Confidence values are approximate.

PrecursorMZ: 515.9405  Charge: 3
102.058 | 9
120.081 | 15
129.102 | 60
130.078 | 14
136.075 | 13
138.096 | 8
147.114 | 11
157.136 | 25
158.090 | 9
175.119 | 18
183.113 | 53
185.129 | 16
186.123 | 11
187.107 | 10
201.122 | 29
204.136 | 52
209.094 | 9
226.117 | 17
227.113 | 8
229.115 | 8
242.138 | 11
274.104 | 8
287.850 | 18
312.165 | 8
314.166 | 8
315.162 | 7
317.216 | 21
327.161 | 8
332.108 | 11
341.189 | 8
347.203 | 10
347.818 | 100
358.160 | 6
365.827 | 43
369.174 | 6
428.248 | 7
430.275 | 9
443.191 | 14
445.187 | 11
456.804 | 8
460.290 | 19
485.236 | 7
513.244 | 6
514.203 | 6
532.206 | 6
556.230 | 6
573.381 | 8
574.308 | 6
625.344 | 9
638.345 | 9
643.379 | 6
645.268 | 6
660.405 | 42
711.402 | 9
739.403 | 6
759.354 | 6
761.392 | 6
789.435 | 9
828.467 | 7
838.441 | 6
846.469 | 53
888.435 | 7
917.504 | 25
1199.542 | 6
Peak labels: 147.11 is y1 +K, 204.14 is y2 +G, 317.22 is y3 +I, 761.39 is y7, 229.12 is b2 +EV, 129.10 is y1-H2O, 186.12 is y2-H2O, 187.11 is y2-NH3, 638.35 is b6-H2O, 485.24 is b9-H2O^2, 201.12 is a2
Best candidate: EVLDKAESDEIIGK (90%)
Modified residues: none
Molecular formula: C66H112N16O26
Monoisotopic mass: 1544.7934 Da
Intensity explained: 23%
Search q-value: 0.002
Precursor neutral mass: 1544.800 Da
Order taken from the database: E1-V2, L3-E7, S8-I11

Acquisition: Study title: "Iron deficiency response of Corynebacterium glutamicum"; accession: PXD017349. Sampled organism(s): Corynebacterium glutamicum ATCC 13032. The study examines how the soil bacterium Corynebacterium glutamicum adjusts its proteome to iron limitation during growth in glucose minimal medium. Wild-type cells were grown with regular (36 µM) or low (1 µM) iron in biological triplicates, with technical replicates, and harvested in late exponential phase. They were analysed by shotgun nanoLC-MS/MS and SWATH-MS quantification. Conditions of this sample: strain: ATCC 13032; genotype: wild type; material: cells; medium: glucose minimal medium; time: late exponential phase; treatment: regular iron; dose: 36 µM iron. Protease for the digest: trypsin. Measured on TripleTOF 6600.